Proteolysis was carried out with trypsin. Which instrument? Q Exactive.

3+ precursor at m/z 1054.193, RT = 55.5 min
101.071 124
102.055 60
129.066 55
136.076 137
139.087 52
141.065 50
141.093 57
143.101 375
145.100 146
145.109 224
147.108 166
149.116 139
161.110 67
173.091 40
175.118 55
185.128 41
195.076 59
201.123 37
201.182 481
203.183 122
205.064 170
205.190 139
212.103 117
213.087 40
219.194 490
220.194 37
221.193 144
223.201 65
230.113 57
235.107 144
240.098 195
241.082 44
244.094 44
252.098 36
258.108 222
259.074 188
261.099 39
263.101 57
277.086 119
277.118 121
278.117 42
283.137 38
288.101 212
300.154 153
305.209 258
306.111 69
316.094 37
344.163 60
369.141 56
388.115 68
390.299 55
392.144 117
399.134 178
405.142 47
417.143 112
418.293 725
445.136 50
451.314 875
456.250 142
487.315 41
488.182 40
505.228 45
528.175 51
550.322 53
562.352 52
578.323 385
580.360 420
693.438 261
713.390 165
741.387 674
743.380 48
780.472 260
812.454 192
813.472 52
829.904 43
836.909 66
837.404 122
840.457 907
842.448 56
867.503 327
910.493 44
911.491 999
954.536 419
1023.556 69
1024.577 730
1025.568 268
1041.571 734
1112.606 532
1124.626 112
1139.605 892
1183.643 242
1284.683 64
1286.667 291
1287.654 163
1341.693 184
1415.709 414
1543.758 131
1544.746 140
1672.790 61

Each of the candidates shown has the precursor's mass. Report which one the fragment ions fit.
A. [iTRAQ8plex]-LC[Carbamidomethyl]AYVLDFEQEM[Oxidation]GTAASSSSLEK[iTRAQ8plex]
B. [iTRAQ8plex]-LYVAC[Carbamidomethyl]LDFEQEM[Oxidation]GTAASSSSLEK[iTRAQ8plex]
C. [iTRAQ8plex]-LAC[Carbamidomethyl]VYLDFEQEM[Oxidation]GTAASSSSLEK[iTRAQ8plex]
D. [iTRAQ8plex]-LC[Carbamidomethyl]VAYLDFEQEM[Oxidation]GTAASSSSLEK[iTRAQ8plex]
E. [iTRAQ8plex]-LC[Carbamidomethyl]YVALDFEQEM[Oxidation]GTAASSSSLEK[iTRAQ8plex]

[iTRAQ8plex]-LC[Carbamidomethyl]YVALDFEQEM[Oxidation]GTAASSSSLEK[iTRAQ8plex], choice E. The matched b and y ions number 20 for A, 19 for B, 19 for C, 20 for D and 22 for E.

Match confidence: 95%
Fragment ions:
m/z 451.314: y_1
m/z 580.360: y_2
m/z 693.438: y_3
m/z 780.472: y_4
m/z 867.503: y_5
m/z 954.536: y_6
m/z 1041.571: y_7
m/z 1112.606: y_8
m/z 1183.643: y_9
m/z 1284.683: y_10
m/z 1341.693: y_11
m/z 418.293: b_1
m/z 578.323: b_2
m/z 741.387: b_3
m/z 840.457: b_4
m/z 911.491: b_5
m/z 1024.577: b_6
m/z 1139.605: b_7
m/z 1286.667: b_8
m/z 1415.709: b_9
m/z 1543.758: b_10
m/z 1672.790: b_11
m/z 562.352: y_2-H2O
m/z 1023.556: y_7-H2O
m/z 390.299: a_1
m/z 550.322: a_2
m/z 713.390: a_3
m/z 812.454: a_4
m/z 173.091: internal-TA
m/z 185.128: internal-AL
m/z 201.123: internal-SL
m/z 205.064: internal-M[Oxidation]G
m/z 212.103: internal-GTA-H2O
m/z 230.113: internal-GTA
m/z 235.107: internal-DF-CO
m/z 240.098: internal-EQ-H2O
m/z 258.108: internal-EQ
m/z 259.074: internal-EM[Oxidation]-H2O
m/z 263.101: internal-DF
m/z 277.086: internal-EM[Oxidation]
m/z 277.118: internal-FE
m/z 288.101: internal-M[Oxidation]GT-H2O
m/z 300.154: internal-ALD
m/z 306.111: internal-M[Oxidation]GT
m/z 392.144: internal-DFE
m/z 405.142: internal-QEM[Oxidation]
m/z 505.228: internal-LDFE
m/z 101.071: Imm-Q
m/z 102.055: Imm-E
m/z 136.076: Imm-Y
m/z 305.209: whole tag